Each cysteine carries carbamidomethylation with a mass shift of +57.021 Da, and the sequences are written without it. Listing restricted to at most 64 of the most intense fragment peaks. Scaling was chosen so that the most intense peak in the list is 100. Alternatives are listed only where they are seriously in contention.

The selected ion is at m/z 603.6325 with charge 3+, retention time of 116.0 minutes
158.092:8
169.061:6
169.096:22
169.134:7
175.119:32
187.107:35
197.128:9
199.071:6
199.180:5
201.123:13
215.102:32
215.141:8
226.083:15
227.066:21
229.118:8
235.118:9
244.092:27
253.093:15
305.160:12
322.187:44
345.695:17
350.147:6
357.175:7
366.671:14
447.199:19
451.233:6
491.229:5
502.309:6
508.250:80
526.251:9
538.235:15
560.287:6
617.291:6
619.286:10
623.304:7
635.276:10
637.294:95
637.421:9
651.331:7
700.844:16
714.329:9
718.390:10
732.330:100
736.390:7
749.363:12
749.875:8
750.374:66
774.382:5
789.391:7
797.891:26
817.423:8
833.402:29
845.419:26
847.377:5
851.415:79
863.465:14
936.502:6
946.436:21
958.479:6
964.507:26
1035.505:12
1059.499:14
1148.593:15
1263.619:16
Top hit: VDPPHDLGDILEGEFR (confidence 0.99)
Molecular formula: C80H121N21O27
Mass error: +0.9 ppm
Explained intensity: 56%
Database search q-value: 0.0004
Marked peaks: 637.294 y5 | 508.250 y4 | 750.374 y6 | 322.187 y2 | 187.107 a2 | 175.119 y1 | 215.102 b2 | 797.891 y14^2+ | 946.436 b9 | 447.199 internal-DPPH | 700.844 y12^2+ | 1263.619 y11 | 253.093 internal-HD | 1148.593 y10 | 863.465 y7 | 1059.499 b10 | 201.123 internal-DL-CO | 1035.505 y9 | 305.160 y2-NH3 | 749.363 y13^2+ | 619.286 y5-H2O | 635.276 internal-PHDLGD | 235.118 internal-PH | 158.092 y1-NH3 | 229.118 internal-DL | 623.304 y11-H2O^2+ | 651.331 b12^2+ | 789.391 y14-NH3^2+ | 350.147 internal-PHD | 451.233 y3 | 491.229 y4-NH3 | 774.382 b7

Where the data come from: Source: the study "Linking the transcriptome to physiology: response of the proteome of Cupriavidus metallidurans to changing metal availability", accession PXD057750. Organism(s): Cupriavidus metallidurans CH34. Sample details: medium: Tris-buffered mineral salt medium with sodium gluconate. Cleavage enzyme: trypsin. Data were collected with HCD fragmentation on Orbitrap Exploris 480.